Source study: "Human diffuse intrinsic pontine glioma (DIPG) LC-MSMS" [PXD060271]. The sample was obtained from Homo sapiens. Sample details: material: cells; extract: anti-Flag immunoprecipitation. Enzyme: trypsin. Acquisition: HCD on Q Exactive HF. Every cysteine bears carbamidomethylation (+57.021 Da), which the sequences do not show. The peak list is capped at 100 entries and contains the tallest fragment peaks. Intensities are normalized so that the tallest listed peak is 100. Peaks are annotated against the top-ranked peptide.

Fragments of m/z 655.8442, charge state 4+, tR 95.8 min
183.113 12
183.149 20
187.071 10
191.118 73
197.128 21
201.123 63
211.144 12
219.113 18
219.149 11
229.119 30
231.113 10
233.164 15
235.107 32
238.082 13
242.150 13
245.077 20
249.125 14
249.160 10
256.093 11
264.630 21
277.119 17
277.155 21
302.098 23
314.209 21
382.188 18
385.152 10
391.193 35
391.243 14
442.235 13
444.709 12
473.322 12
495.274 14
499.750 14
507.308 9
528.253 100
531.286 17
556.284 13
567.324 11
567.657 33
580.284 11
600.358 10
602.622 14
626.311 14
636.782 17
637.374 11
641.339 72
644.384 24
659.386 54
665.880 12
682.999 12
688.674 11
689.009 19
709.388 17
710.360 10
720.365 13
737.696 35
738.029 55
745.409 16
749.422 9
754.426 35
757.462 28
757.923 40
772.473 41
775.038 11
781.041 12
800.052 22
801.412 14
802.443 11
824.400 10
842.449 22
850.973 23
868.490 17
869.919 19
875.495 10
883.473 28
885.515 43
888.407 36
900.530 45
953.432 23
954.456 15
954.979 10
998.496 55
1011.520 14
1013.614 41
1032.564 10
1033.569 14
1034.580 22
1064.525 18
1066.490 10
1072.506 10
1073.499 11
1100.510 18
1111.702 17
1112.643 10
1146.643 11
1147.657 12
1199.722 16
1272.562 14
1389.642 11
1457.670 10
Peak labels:
473.32  y4
659.39  y6 +GE
772.47  y7 +L
900.53  y8 +Q
1013.61  y9 +L
507.31  y9++
1199.72  y11 +SV
600.36  y11++
665.88  y12++ +M
709.39  y13++ +S
757.92  y14++ +P
801.41  y21+++
219.11  b2 +AF
749.42  y14-NH3++
191.12  a2
382.19  int PFH
495.27  int PFHL
626.31  int PFHLM
Ranking: {"AFPFHLMFDPSMSVLQLGEGLRK": "90%"}
Modifications: none
Calculated mass: 2619.3342 Da
Matched intensity: 22%
Source protein: Guanylate cyclase soluble subunit alpha-2 (GUCY1A2, P33402)
Location: 326-348
Neutral mass: 2619.348 Da
Order not fixed by the main ion series: A1-F2, P3-D9, S13-V14, G18-E19, G20-K23